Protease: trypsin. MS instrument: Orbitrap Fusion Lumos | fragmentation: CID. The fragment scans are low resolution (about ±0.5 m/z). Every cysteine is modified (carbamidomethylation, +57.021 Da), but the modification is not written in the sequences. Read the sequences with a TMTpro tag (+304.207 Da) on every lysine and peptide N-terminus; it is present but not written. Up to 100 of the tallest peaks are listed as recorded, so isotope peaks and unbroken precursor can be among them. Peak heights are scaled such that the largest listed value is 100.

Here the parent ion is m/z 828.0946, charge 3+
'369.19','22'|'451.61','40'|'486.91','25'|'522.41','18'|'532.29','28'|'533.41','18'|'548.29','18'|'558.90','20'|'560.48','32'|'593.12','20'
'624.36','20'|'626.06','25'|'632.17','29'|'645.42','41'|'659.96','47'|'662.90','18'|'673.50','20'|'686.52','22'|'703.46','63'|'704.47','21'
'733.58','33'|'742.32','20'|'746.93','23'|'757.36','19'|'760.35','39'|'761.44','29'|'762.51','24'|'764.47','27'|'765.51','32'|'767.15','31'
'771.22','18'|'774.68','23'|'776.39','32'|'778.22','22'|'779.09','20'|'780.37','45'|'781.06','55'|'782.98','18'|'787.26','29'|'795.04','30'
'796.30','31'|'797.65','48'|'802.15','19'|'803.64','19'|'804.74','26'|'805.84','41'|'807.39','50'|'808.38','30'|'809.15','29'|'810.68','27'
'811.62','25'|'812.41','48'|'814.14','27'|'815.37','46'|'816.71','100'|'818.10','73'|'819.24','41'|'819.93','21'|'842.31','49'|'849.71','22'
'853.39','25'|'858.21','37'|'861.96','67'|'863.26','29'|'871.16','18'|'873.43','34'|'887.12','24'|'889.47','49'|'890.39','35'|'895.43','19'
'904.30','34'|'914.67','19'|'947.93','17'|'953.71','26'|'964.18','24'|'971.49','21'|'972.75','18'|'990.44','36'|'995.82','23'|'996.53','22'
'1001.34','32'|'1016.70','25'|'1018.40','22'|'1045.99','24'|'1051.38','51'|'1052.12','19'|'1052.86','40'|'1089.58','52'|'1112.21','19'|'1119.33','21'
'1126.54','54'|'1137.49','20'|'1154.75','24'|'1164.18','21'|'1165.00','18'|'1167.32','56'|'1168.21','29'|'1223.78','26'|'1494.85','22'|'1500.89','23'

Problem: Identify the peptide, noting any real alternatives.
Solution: DVLAWTFSEQQLDLYHGR 99%

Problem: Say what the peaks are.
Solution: 861.96: b12++, 703.46: b4+, 1126.54: b16++, 889.47: b5+, 797.65: y13++, 645.42: y5+, 805.84: b11++, 760.35: y6+, 990.44: b6+, 873.43: y7+, 1001.34: y8+, 532.29: y4+, 1154.75: b17++, 746.93: y12++, 369.19: y3+, 704.47: b4+ M+1, 673.50: y11++, 742.32: y6-H2O+, 1137.49: b7+

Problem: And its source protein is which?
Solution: Signal-induced proliferation-associated protein 1 (SIPA1, Q96FS4), residues 636 to 653.